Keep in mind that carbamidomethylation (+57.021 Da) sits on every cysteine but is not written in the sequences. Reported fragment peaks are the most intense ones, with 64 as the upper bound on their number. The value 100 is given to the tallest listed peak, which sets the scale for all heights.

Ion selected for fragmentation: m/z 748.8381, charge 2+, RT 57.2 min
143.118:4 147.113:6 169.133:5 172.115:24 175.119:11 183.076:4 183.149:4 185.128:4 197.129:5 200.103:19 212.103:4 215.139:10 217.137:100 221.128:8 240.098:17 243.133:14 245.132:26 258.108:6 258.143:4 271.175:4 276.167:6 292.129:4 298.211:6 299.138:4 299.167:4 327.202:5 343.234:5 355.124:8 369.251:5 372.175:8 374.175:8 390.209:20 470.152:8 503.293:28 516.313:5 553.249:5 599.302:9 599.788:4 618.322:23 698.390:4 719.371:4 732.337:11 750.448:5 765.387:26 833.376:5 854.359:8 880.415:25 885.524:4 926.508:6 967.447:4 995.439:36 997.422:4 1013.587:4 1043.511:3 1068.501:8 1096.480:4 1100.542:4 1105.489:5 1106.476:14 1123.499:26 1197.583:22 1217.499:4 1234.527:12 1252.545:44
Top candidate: MIEQDDFDINTR
How sure: 0.99
Elemental formula: C62H97N17O24S | Precursor error: +0.2 ppm | Intensity explained: 63% | Cleavages seen: 10 of 11 | Precursor neutral mass: 1495.662 Da | Stretches of unproven order: M1-I2
Labelled peaks: y1 = 175.119, internal-IE-CO = 215.139, a2 = 217.137, internal-EQ-H2O = 240.098, internal-IE = 243.133, b2 = 245.132, internal-EQ = 258.108, y2 = 276.167, b3 = 374.175, y3 = 390.209, y4 = 503.293, y9-H2O 2+ = 553.249, y5 = 618.322, y6 = 765.387, y7 = 880.415, y8 = 995.439, y9-H2O = 1105.489, y9-NH3 = 1106.476, y9 = 1123.499, y10-H2O = 1234.527, y10 = 1252.545

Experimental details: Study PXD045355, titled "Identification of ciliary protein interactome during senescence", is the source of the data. Organism(s): Homo sapiens. Sample details: strain: RPTEC/TERT1; material: renal proximal tubular epithelial cells; genotype: APEX2 only; extract: streptavidin enrichment of biotinylated proteins. Protease: trypsin. The experiment used Q Exactive as its mass spectrometer.